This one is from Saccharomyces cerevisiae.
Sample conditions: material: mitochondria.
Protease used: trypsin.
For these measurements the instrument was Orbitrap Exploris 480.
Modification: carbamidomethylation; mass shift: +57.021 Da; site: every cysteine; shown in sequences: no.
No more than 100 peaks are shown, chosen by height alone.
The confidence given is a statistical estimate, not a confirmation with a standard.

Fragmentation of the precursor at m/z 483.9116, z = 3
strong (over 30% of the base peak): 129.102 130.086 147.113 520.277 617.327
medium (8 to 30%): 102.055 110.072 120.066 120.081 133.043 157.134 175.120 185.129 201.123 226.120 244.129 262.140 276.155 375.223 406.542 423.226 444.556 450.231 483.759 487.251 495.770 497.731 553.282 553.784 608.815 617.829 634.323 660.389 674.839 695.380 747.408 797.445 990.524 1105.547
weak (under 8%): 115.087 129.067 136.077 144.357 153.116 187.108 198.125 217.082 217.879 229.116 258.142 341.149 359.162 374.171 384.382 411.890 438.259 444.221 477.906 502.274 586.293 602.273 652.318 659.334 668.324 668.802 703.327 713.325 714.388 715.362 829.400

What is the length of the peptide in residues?
The peptide has 12 residues.

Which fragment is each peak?
Imm-E 102.055
Imm-F 120.081
y1-H2O 129.102
y1-NH3 130.086
y1 147.113
b2 217.082
int(N[+0.9840]K) 244.129
y2-H2O 258.142
y2 276.155
int(PFE) 374.171
y10 3+ 411.890
y3 423.226
y7 2+ 438.259
y11 3+ 450.231
parent-H2O 3+ 477.906
y8-NH3 2+ 487.251
y8 2+ 495.770
y4-H2O 502.274
y4 520.277
y9 2+ 553.282
y9 2+ 13C 553.784
y10-NH3 2+ 608.815
y10 2+ 617.327
y10 2+ 13C 617.829
y5 634.323
b11 2+ 652.318
y11 2+ 674.839
b6 703.327
y6 747.408
y8 990.524
y9 1105.547

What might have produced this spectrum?
- TN[+0.9840]KDDKLNPFEK | 0.99